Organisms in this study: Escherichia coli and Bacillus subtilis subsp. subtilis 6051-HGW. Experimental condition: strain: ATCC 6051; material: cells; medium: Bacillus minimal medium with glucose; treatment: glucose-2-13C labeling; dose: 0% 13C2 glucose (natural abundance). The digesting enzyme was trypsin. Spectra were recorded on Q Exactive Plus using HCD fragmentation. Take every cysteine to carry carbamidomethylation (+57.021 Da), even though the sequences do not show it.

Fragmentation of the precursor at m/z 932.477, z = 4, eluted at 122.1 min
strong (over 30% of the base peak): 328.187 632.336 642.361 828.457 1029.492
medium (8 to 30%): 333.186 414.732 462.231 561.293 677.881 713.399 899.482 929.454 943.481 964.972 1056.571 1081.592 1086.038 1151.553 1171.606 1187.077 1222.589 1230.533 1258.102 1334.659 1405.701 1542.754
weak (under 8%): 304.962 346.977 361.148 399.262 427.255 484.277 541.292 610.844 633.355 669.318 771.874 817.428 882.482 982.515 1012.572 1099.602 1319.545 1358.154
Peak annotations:
328.187  b3
333.186  y3
399.262  a4
414.732  y8++
427.255  b4
462.231  y4
484.277  b5
561.293  y5
632.336  y6
713.399  y7-H2O
771.874  y14++
828.457  y8
899.482  b10
929.454  y17++
943.481  y9
964.972  y18++
1012.572  b11
1029.492  y19++
1056.571  y10
1081.592  b12-H2O
1086.038  y20++
1099.602  b12
1151.553  y21++
1171.606  y11
1187.077  y22++
1222.589  y23++
1258.102  y24++
1334.659  y12
1358.154  y26++
1405.701  y13
1542.754  y14
Suggested sequence: VIDVGTGSGILSIAAAMLEAESVHAYDLDPVAVESAR (99%)
Elemental formula: C162H264N42O56S
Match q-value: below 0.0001
Source protein: Ribosomal protein L11 methyltransferase (prmA, P54460)
Species: Bacillus subtilis